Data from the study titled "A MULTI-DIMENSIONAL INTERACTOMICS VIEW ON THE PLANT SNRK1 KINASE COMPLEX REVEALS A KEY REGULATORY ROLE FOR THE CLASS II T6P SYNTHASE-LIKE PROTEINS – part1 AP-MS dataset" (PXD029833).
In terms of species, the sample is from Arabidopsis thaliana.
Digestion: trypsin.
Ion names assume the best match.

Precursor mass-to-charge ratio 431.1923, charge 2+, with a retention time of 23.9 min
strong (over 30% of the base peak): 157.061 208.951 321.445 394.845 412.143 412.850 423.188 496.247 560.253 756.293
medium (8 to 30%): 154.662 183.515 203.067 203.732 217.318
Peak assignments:
- y3 +M(+15.99)EK, 423.188
- y4 +H, 560.253
- b2 +SD, 203.067
ID: SDVHM(+15.99)EK
Reliability: 95%
Calculated monoisotopic mass: 860.3698 Da
Backbone bonds with an ion: 3 of 6
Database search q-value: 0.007
Residues whose order the peaks leave open: S1-D2, M5-K7